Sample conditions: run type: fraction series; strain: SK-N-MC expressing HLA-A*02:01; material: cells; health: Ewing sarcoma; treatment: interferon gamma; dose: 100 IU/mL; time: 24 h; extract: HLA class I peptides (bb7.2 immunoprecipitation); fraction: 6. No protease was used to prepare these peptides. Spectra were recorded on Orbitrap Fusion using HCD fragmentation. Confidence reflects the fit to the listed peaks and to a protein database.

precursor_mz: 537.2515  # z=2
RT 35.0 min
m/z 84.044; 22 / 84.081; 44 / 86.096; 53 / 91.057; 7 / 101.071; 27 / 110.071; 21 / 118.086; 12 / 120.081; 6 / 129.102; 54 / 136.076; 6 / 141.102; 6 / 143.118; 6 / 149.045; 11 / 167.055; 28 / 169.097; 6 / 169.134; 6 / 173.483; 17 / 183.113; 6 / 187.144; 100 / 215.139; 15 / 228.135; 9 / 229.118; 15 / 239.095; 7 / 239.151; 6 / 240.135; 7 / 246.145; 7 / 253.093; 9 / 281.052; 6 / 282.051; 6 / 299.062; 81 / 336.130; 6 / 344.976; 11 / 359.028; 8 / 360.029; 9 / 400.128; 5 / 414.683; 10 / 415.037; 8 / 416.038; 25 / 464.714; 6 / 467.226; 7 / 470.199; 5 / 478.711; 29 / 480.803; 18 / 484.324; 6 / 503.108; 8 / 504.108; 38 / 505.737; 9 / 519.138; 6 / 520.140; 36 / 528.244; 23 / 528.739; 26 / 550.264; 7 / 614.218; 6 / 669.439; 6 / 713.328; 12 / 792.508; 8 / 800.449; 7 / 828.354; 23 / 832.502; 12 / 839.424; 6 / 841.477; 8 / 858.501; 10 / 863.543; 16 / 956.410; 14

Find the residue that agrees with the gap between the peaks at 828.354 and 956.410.
The distance between the peaks is 128.056, which fits the residue mass of glutamine (Q), 128.059.

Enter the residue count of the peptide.
Number of residues: 9.

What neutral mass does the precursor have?
Take the m/z, subtract 1.00728, multiply what remains by 2, and you get 1072.488 Da.

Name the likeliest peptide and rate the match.
TLDHM(+15.99)VDQV
Est. probability: 99%
Other candidates: none found

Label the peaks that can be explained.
{"84.044": "Imm-Q-17", "86.096": "Imm-L/I", "101.071": "Imm-Q", "110.071": "Imm-H", "118.086": "y1", "187.144": "a2", "215.139": "b2", "228.135": "y2-18", "229.118": "y2-17", "246.145": "y2", "400.128": "DHM(+15.99) internal", "414.683": "b7^2", "467.226": "b4", "470.199": "b8-17^2", "478.711": "b8^2", "528.244": "precursor-18^2", "528.739": "precursor-17^2", "550.264": "b5-64", "713.328": "b6", "828.354": "b7", "956.410": "b8"}

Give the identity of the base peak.
That's a2 at m/z 187.144, in other words the first 2 residues (TL), charge 1+, minus CO.

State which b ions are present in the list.
b2, b4, b6, b7 and b8.